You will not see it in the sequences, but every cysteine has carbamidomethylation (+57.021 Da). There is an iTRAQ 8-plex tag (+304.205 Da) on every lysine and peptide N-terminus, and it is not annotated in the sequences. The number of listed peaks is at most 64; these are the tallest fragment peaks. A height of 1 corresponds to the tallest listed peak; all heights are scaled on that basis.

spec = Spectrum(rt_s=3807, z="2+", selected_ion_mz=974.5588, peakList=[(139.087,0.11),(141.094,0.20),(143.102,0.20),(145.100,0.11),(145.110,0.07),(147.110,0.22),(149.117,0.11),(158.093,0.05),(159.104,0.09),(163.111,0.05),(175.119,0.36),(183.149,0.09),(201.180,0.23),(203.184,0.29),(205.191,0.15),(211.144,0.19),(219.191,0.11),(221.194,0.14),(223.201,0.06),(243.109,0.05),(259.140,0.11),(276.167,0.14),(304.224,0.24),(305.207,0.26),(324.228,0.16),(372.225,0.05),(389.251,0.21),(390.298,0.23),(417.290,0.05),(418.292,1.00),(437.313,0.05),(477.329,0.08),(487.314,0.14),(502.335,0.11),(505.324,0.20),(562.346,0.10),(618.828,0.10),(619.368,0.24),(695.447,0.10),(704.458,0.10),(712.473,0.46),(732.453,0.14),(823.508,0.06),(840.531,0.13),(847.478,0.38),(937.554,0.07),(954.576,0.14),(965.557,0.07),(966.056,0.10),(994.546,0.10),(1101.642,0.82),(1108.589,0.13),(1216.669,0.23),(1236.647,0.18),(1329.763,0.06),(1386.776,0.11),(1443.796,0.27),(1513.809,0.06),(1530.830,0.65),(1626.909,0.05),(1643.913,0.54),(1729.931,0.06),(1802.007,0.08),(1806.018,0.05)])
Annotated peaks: 175.119 (y1); 276.167 (y2); 389.251 (y3); 502.335 (y4); 712.473 (y6); 840.531 (y7); 954.576 (y8); 1101.642 (y9); 1216.669 (y10); 1329.763 (y11); 1386.776 (y12); 1443.796 (y13); 1530.830 (y14); 418.292 (b1); 505.324 (b2); 562.346 (b3); 619.368 (b4); 732.453 (b5); 847.478 (b6); 994.546 (b7); 1108.589 (b8); 1236.647 (b9); 158.093 (y1-NH3); 259.140 (y2-NH3); 372.225 (y3-NH3); 695.447 (y6-NH3); 823.508 (y7-NH3); 937.554 (y8-NH3); 1513.809 (y14-NH3); 487.314 (b2-H2O); 390.298 (a1); 477.329 (a2); 704.458 (a5); 965.557 (prec-H2O 2+); 966.056 (prec-NH3 2+); 183.149 (int. PL-CO); 211.144 (int. PL); 243.109 (int. NQ); 324.228 (int. PLI); 437.313 (int. PLII)
Rank 1: LSGGIDFNQPLIITR (confidence 99%)
Mods: only the fixed ones; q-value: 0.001; Precursor neutral mass: 1947.103 Da

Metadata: Sample species: Sus scrofa domesticus. The sample: run type: fraction series; strain: Duroc x Landrace x Large White crossbred; material: longissimus dorsi skeletal muscle; multiplexed diets: control (1.31% lysine), lysine deficiency (0.83% lysine), lysine rescue, pooled reference; fraction: 12. Cleaved with trypsin. Instrument: Orbitrap Fusion (fragmentation by HCD).